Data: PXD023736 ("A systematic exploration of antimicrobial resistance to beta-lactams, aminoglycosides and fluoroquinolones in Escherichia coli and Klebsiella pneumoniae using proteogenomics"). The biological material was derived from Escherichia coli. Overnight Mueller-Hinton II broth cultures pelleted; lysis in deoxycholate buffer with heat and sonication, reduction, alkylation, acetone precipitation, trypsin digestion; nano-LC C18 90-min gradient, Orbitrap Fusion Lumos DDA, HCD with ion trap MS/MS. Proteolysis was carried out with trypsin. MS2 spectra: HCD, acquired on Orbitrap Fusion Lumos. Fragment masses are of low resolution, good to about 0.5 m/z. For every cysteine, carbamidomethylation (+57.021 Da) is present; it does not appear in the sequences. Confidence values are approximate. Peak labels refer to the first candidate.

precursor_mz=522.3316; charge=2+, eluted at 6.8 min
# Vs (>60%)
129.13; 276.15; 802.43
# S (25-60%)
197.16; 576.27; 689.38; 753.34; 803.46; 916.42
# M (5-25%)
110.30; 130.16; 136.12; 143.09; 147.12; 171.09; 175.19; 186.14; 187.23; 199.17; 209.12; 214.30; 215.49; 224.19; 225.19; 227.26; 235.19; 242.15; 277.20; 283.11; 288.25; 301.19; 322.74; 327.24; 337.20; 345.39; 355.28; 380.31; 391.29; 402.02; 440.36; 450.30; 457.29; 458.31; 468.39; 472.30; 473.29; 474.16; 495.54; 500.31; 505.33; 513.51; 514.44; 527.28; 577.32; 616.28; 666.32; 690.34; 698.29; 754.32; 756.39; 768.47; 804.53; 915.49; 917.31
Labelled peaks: 175.19 -> y1 | 214.30 -> a2 | 224.19 -> b2-H2O | 242.15 -> b2 | 276.15 -> y2 | 327.24 -> a3 | 337.20 -> b3-H2O | 355.28 -> b3 | 391.29 -> y3 | 402.02 -> y7++ | 440.36 -> a4 | 450.30 -> b4-H2O | 458.31 -> y8++ | 468.39 -> b4 | 513.51 -> parent-H2O++ | 576.27 -> y5 | 577.32 -> y5 isotope | 689.38 -> y6 | 690.34 -> y6 isotope | 768.47 -> b7 | 802.43 -> y7 | 803.46 -> y7 isotope | 915.49 -> y8
Sequence: KIIIGKDTR
How sure: 99%
Modifications: none; Elemental formula: C46H86N14O13; Monoisotopic mass: 1042.6499 Da; Share of listed intensity explained: 47%; Bonds covered: 7 of 8; Source protein: Phosphoglucosamine mutase (glmM, Q8X9L2); Taxon: Escherichia coli; Measured neutral mass: 1042.649 Da